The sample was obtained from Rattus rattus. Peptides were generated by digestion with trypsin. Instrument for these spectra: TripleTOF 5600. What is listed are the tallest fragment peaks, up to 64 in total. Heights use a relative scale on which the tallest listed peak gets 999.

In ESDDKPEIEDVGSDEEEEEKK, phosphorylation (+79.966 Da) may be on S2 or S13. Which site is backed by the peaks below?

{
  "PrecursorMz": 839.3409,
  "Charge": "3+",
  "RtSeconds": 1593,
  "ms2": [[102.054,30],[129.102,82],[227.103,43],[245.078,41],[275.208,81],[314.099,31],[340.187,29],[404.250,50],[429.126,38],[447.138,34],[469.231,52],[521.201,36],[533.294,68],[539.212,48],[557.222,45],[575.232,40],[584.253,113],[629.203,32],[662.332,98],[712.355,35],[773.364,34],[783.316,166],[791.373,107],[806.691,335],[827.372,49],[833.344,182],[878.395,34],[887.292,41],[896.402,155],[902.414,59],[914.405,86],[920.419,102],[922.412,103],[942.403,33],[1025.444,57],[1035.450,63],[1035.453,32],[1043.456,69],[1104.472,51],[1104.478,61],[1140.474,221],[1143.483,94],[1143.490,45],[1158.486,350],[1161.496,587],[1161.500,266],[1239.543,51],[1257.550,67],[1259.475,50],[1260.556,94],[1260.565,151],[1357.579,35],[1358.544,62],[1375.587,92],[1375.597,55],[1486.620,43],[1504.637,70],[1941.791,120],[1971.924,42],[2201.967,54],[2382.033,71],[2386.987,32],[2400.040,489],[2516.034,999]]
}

When tested against b8 at 914.405, b10 at 1158.486 and y16 at 1941.791, the placement at S13 holds and the placement at S2 does not. The residue carrying it is S13: ESDDKPEIEDVGS(+79.97)DEEEEEKK.

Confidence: very strong
Peak annotations: 275.208 (y2); 404.250 (y3); 533.294 (y4); 662.332 (y5); 791.373 (y6); 920.419 (y7); 1035.450 (y8); 1259.475 (y10); 1358.544 (y11); 1941.791 (y16); 2386.987 (y20); 447.138 (b4); 575.232 (b5); 914.405 (b8); 1043.456 (b9); 1158.486 (b10); 1257.550 (b11); 129.102 (y1-H2O); 773.364 (y6-H2O); 902.414 (y7-H2O); 1104.472 (y9-H3PO4); 1161.496 (y10-H3PO4); 1260.556 (y11-H3PO4); 1375.587 (y12-H3PO4); 1504.637 (y13-H3PO4); 922.412 (y16-H3PO4++); 1971.924 (y17-H3PO4); 2201.967 (y19-H3PO4); 314.099 (b3-H2O); 429.126 (b4-H2O); 557.222 (b5-H2O); 783.316 (b7-H2O); 896.402 (b8-H2O); 1025.444 (b9-H2O); 1140.474 (b10-H2O); 1239.543 (b11-H2O); 102.054 (a1); 806.691 (precursor-H3PO4+++); 833.344 (precursor-H2O+++); 227.103 (int. PE); 245.078 (int. ED); 340.187 (int. PEI); 469.231 (int. PEIE); 584.253 (int. PEIED)